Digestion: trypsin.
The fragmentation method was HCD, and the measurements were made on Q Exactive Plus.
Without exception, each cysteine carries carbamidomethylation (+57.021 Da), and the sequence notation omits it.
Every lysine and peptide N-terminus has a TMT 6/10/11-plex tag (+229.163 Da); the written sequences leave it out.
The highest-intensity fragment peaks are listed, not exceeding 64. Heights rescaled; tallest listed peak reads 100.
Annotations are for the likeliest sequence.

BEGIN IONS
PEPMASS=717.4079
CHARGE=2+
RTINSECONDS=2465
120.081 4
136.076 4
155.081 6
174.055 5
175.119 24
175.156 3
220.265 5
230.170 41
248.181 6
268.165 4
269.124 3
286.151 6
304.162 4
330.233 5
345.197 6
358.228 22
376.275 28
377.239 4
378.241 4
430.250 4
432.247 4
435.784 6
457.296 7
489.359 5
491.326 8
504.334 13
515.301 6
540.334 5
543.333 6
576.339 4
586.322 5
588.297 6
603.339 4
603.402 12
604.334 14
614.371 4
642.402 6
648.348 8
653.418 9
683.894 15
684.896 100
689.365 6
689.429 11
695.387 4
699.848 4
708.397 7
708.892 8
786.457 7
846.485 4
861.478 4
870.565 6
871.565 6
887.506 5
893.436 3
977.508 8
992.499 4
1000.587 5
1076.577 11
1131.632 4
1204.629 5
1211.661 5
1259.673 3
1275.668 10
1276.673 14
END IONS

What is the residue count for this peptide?
Length: 10 residues.

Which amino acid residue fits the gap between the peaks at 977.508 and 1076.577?
The separation is 99.069, consistent with valine (V) at residue mass 99.068.

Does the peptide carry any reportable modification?
Negative.

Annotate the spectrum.
175.119 y1 +R | 648.348 y5 | 977.508 y8 +SLE | 1076.577 y9 +V | 358.228 b1 +Q | 457.296 b2 +V | 786.457 b5 +SLE | 887.506 b6 +T | 1000.587 b7 +L | 1131.632 b8 +M | 1259.673 b9 +Q | 286.151 y2-NH3 | 330.233 a1 | 708.397 prec-H2O²⁺ | 708.892 prec-NH3²⁺ | 230.170 intact tag

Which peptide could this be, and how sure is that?
QVSLETLMQR - fairly confident, 90%

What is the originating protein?
DUF342 domain-containing protein (E8L03_05490, A0ABX6NFN3), residues 96 to 105; the same sequence is also encoded elsewhere (other genes: 1).

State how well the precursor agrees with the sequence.
The theoretical m/z is 717.4028, which gives an error of +7.1 ppm.